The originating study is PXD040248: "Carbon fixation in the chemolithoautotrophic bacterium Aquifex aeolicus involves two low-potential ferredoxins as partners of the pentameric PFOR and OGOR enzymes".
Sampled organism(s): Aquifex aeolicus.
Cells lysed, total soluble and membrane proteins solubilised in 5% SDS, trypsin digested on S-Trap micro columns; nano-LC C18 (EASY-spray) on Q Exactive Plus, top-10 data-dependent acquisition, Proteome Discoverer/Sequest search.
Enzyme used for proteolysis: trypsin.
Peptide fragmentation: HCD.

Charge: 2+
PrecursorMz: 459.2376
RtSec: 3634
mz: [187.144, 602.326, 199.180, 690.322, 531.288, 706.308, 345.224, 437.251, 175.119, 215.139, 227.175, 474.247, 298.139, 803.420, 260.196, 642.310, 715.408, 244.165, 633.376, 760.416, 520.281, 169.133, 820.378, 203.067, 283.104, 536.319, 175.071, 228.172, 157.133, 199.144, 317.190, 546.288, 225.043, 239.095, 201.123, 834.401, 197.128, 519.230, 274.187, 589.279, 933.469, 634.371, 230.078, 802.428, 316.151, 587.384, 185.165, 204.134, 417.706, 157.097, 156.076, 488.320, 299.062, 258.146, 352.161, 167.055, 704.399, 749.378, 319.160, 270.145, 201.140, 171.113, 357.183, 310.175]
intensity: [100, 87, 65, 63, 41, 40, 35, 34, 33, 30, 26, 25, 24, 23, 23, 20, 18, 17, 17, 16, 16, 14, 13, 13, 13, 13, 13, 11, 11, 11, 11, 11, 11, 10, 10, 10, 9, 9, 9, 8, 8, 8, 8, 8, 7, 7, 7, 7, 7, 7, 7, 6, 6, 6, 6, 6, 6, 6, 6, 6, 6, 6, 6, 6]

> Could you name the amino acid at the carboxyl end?
It is arginine (R).

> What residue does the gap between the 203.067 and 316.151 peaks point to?
Gap: 113.084 | Match: leucine or isoleucine (L/I) | Residue mass: 113.084

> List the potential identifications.
DSLAADIGR
Posterior probability: 0.99
Could also be: -

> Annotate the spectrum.
* 175.071 = a2
* 175.119 = y1
* 203.067 = b2
* 298.139 = b3-H2O
* 316.151 = b3
* 345.224 = y3
* 531.288 = y5
* 602.326 = y6
* 715.408 = y7

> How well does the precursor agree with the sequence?
The calculated m/z comes out at 459.2380, for an error of -0.8 ppm.

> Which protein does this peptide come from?
Ferrous iron transport protein B (feoB, O67296), residues 524 to 532.